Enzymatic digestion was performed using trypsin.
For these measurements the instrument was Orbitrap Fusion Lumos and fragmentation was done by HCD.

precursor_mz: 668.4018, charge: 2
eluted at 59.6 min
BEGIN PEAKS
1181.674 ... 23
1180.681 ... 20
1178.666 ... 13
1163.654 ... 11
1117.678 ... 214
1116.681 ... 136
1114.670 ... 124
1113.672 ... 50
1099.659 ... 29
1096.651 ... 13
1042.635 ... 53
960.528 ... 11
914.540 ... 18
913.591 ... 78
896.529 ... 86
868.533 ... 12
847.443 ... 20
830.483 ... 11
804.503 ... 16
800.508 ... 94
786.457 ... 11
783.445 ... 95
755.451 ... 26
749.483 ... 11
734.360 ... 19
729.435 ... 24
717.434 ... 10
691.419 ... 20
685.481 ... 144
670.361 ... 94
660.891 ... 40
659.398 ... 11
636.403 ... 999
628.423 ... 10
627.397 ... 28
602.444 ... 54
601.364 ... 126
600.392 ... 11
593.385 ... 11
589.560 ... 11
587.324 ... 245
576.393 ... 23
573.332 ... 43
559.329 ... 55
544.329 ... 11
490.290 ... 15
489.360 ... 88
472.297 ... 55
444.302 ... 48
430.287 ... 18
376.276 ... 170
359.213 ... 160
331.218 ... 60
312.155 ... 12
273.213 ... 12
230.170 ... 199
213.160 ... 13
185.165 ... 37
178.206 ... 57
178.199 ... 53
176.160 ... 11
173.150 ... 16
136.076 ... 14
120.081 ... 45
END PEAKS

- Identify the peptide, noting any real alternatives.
  (+229.16)-EIDM(+15.99)LLK(+229.16)
Match confidence: 99%

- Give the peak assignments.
  230.170  tag ion
331.218  a1
359.213  b1
376.276  y1
444.302  a2
472.297  b2
489.360  y2
559.329  a3
587.324  b3
602.444  y3
636.403  prec-CH4SO 2+
659.398  prec-H2O 2+
670.361  b4-CH4SO
685.481  y4-CH4SO
734.360  b4
749.483  y4
783.445  b5-CH4SO
800.508  y5-CH4SO
847.443  b5
896.529  b6-CH4SO
913.591  y6-CH4SO
960.528  b6

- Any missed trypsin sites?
  No missed sites.

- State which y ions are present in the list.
  y1, y2, y3 and y4.

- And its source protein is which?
  Programmed cell death protein 4 (Pdcd4, Q61823), residues 330 to 336.

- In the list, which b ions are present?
  b1, b2, b3, b4, b5 and b6.